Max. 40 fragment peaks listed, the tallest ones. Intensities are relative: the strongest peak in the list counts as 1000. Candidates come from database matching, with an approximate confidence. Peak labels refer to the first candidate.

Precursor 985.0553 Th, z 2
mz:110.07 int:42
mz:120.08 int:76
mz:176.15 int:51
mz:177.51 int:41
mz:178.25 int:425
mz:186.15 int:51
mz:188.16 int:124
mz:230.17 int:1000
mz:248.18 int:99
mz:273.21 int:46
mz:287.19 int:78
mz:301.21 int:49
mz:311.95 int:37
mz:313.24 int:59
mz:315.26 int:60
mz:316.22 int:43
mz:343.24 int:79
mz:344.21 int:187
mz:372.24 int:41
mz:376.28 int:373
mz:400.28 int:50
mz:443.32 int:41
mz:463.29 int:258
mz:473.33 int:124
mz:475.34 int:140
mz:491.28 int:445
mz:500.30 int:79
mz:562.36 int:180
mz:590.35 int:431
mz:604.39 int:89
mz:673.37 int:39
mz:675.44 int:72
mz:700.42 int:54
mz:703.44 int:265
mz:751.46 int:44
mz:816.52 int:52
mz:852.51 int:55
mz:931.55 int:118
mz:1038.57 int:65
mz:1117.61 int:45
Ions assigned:
376.28 y1 +K[TMT6plex]
475.34 y2 +V
604.39 y3 +E
751.46 y4 +F
852.51 y5 +T
1038.57 y7 +GE
287.19 b1 +[TMT6plex]-G
344.21 b2 +G
491.28 b3 +F
590.35 b4 +V
703.44 b5 +L
816.52 b6 +L
931.55 b7 +D
1117.61 b9 +GE
316.22 a2
463.29 a3
562.36 a4
675.44 a5
230.17 whole tag
Best candidate: [TMT6plex]-GGFVLLDGETFEVK[TMT6plex]
How sure: confident, 99%
Mods: a TMT 6/10/11-plex tag on the N-terminus and a TMT 6/10/11-plex tag on K14 | Elemental formula: C86[13C]8H147N17[15N]2O26 | Calculated monoisotopic mass: 1968.0974 Da | Precursor mass error: -0.7 ppm | Protein: Methanethiol oxidase (SELENBP1, Q13228) | Species: Homo sapiens | Neutral mass: 1968.096 Da

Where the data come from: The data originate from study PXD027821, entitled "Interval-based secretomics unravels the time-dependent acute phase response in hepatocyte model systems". Sampled organism(s): Homo sapiens. Sample conditions: material: secretome (cell culture supernatant). Protein cleavage by trypsin. Source instrument: Q Exactive.